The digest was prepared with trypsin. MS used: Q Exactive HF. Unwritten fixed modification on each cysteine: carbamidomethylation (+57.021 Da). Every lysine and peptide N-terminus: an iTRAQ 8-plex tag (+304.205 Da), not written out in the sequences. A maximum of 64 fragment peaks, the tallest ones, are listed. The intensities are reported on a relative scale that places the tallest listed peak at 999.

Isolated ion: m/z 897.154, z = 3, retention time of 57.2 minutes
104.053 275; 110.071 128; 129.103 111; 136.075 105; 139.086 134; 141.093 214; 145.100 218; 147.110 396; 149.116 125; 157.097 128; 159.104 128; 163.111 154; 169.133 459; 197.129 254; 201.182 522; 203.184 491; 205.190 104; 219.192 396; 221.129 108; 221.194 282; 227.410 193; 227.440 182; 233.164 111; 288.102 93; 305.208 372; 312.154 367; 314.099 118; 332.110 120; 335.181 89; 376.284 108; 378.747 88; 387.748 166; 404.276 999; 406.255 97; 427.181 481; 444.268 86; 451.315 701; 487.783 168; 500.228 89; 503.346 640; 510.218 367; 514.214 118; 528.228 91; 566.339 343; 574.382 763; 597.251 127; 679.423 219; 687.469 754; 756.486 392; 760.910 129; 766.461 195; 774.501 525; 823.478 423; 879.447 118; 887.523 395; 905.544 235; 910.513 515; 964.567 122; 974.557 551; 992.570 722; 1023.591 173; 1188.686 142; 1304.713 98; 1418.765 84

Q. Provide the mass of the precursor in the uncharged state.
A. Multiplying (m/z − 1.00728) by 3 gives a neutral mass of 2688.440 Da.

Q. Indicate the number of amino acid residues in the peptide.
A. Residues: 20.

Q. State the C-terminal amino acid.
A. Residue: lysine (K).

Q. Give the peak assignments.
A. {"y1": 451.315, "y2": 566.339, "y3": 679.423, "y4": 766.461, "y5": 823.478, "y6": 910.513, "y7": 1023.591, "b1": 404.276, "b2": 503.346, "b3": 574.382, "b4": 687.469, "b5": 774.501, "b6": 905.544, "b7": 992.570, "b9": 1188.686, "b11": 1418.765, "b5-H2O": 756.486, "b6-H2O": 887.523, "b7-H2O": 974.557, "a1": 376.284, "internal PV-CO": 169.133, "internal PV": 197.129, "internal PVD": 312.154, "internal PVDD": 427.181, "internal PVDDT": 528.228, "M immonium": 104.053, "tag ion": 305.208}

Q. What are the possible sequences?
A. VVALSMSPVDDTFISGSLDK (confidence 99%)

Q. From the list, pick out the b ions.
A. b1, b2, b3, b4, b5, b6, b7, b9 and b11.

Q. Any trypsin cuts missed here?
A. None were missed.